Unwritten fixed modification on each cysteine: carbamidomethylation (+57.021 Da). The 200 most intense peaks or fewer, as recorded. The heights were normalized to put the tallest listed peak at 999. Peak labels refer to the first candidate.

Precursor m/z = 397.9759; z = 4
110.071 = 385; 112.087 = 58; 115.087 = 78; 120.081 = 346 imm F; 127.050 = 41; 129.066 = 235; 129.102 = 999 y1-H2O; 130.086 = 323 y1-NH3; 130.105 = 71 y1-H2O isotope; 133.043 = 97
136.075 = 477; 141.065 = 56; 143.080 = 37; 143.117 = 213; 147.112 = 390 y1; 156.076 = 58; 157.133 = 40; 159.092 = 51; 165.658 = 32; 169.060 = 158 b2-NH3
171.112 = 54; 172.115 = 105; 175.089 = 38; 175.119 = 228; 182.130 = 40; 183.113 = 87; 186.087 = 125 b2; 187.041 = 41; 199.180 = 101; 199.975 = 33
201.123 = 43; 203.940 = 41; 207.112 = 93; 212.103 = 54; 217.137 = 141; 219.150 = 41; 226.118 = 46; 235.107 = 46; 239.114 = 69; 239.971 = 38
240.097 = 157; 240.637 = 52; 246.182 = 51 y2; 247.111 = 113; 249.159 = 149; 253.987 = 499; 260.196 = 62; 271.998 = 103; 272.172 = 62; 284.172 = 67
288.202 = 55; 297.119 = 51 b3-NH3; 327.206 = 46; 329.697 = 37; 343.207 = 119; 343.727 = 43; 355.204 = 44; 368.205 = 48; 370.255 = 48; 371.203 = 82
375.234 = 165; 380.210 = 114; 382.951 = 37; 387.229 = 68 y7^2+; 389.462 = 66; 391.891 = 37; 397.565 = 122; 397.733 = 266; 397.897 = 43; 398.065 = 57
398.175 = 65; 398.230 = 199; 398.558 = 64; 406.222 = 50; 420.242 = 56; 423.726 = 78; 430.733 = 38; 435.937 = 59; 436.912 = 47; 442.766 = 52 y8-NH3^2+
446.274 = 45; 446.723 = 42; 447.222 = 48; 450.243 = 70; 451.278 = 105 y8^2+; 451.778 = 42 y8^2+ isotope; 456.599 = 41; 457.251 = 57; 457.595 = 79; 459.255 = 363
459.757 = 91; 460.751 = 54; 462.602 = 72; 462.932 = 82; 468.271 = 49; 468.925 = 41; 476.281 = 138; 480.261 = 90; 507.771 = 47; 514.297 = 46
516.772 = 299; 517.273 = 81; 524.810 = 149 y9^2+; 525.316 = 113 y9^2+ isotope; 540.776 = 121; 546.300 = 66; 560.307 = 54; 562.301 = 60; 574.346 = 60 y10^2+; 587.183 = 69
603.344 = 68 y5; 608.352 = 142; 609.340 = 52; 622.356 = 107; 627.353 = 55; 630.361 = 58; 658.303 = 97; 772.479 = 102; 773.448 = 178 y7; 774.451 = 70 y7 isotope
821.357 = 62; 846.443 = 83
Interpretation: GQQQVFKGLNDKVK 0.99
Modifications: none; Elemental formula: C70H117N21O21; Matched intensity: 26%; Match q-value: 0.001; Order not shown by the fragments: G1-Q2, G8-L9, N10-K12

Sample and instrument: Species in the dataset: Homo sapiens and Mus musculus. Protein cleavage by trypsin. These spectra were measured on Q Exactive.